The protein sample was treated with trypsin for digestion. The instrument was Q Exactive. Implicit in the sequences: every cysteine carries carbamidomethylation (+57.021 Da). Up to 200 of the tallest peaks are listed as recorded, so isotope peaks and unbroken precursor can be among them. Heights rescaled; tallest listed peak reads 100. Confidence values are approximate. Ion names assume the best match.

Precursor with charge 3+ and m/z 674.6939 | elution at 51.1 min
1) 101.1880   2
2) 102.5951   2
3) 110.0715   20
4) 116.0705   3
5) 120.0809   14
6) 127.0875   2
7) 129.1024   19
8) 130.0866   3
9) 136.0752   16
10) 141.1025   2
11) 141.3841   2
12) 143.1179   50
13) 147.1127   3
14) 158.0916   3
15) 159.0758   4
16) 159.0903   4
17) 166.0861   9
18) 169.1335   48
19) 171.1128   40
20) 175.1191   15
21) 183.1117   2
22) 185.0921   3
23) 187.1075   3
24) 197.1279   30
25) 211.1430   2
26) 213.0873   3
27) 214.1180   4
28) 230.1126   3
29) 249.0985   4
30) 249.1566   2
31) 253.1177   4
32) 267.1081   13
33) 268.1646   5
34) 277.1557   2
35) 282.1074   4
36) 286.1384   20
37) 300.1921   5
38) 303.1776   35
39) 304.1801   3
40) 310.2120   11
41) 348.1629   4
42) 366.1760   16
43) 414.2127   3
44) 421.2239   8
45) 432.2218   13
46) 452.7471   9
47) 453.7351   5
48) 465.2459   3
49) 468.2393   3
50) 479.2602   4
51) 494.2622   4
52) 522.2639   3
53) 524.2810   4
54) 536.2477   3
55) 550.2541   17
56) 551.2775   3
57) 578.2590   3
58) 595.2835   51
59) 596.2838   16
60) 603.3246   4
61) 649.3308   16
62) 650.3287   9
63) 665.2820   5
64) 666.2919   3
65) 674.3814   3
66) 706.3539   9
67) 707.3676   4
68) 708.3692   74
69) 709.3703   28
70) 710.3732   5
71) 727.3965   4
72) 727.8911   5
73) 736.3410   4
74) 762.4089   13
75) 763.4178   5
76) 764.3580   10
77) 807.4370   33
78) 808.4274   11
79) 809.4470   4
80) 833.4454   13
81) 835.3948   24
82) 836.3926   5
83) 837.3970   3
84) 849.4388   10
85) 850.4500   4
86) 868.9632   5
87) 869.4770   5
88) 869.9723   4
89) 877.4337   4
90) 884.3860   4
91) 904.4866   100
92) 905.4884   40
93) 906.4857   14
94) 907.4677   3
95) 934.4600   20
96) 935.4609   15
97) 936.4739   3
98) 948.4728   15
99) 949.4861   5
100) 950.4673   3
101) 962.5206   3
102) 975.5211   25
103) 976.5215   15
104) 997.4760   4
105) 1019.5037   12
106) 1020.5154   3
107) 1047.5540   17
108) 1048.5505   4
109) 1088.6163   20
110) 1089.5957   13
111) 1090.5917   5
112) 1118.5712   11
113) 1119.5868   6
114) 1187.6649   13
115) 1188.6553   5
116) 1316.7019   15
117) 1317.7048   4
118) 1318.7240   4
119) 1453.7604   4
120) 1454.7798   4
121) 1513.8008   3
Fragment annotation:
110.0715,immonium H
136.0752,immonium Y
143.1179,a2
158.0916,y1-17
169.1335,int. PV-28
171.1128,b2
175.1191,y1
185.0921,int. PS
187.1075,int. SV
197.1279,int. PV
213.0873,int. DP
249.0985,int. HE-18
267.1081,int. HE
268.1646,int. APV
277.1557,int. IY
286.1384,b3
303.1776,y2
304.1801,y2 iso1
310.2120,int. PVI
366.1760,int. VHE
414.2127,y3-18
432.2218,y3
452.7471,y7^2+
465.2459,int. VHEV
479.2602,y8-18^2+
524.2810,b10^2+
551.2775,b6-18
578.2590,y4-17
595.2835,y4
596.2838,y4 iso1
649.3308,int. PSVHEV
650.3287,int. PSVHEV iso1
706.3539,b7
708.3692,y5
709.3703,y5 iso1
710.3732,y5 iso2
727.3965,y12^2+
807.4370,y6
835.3948,b8
836.3926,b8 iso1
837.3970,b8 iso2
868.9632,y15^2+
904.4866,y7
905.4884,y7 iso1
906.4857,y7 iso2
934.4600,b9
935.4609,b9 iso1
975.5211,y8
976.5215,y8 iso1
1047.5540,b10
1048.5505,b10 iso1
1088.6163,y9
1090.5917,a11
1118.5712,b11
1187.6649,y10
1316.7019,y11
1317.7048,y11 iso1
1453.7604,y12
Proposed sequence: VADPSVHEVLAPVIYEQR (prob. 0.99)
Modified residues: none
Molecular formula: C91H144N24O28
Mass error: +0.8 ppm
Share of listed intensity explained: 74%
Backbone bonds with an ion: 14 of 17
Residues the ladder does not order: V1-A2, P4-V6